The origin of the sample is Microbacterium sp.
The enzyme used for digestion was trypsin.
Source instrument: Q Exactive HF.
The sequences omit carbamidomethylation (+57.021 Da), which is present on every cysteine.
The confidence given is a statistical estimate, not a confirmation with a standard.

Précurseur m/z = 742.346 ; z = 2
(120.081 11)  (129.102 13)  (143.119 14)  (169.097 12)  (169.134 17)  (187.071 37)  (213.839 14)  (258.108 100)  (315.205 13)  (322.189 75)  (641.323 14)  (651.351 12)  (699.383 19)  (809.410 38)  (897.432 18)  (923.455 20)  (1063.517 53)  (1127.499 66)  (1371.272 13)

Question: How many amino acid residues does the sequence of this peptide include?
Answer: It has 14 residues.

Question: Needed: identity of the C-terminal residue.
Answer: R (arginine).

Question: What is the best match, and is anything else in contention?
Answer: ADAVGM(+15.99)NGTLTDFR (99%)

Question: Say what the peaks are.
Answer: 120.081: immonium F | 187.071: b2 | 258.108: b3 | 322.189: y2 | 651.351: y5 | 809.410: y7 | 923.455: y8 | 1063.517: y10-CH4SO | 1127.499: y10

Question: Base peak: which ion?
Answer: The signal at m/z 258.108 is annotated b3: the first 3 residues (ADA), charge 1+.

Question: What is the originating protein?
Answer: Ketoacyl-ACP synthase III (NMQ05_08235, A0ACD4BAV6, Microbacterium maritypicum), residues 197 to 210; the same sequence is also encoded elsewhere (other genes: 2).

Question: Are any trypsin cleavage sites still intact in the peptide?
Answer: None were missed.